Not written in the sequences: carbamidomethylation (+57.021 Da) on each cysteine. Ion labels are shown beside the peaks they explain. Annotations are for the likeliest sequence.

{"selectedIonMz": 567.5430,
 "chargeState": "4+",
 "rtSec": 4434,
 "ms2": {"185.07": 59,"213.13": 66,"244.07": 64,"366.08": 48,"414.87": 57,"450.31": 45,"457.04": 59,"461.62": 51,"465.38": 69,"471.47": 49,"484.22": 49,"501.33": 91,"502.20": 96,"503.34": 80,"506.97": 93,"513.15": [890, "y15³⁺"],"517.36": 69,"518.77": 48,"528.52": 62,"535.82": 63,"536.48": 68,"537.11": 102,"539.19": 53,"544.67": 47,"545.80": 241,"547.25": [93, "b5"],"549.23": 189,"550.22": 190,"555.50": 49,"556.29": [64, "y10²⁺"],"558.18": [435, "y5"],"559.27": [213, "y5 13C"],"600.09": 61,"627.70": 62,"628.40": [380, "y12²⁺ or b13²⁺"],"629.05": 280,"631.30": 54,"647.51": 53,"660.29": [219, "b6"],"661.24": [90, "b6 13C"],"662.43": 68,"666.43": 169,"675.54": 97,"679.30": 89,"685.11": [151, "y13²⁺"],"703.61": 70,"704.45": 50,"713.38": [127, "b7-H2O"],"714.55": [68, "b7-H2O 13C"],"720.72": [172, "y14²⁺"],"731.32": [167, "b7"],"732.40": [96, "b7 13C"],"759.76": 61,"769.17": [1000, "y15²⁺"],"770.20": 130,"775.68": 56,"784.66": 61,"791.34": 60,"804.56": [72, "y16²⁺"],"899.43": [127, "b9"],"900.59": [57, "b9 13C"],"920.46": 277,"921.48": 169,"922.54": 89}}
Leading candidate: TGIDCLAPALGSVHGPYKGEPK, probability 0.99
Modifications: only the fixed ones
Formula: C100H159N27O31S
Precursor error: +0.6 ppm
Explained intensity: 52%
Bond coverage: 7 of 21
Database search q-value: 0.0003
Protein match: Fructose-bisphosphate aldolase class II (HNR31_001221, A0A7W0BZH2)
Location: 168-189
Taxon: Thermaerobacillus caldiproteolyticus
Observed mass: 2266.143 Da

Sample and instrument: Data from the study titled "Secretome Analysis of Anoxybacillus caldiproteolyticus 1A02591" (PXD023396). The sample comes from Thermaerobacillus caldiproteolyticus. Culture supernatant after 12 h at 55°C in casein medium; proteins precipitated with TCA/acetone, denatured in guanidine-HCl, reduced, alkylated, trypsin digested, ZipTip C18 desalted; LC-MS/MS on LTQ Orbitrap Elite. The sample: strain: 1A02591; material: culture supernatant (secretome); medium: casein medium (0.3% casein, 0.2% yeast extract, artificial seawater, pH 7.5); time: 12 h growth at 55°C; extract: TCA/acetone precipitated proteins, trypsin digest; genome: JAEILW000000000. Digestion enzyme: trypsin. Note that the data were acquired on LTQ Orbitrap Elite with CID fragmentation. Fragment m/z values are accurate only to about 0.5.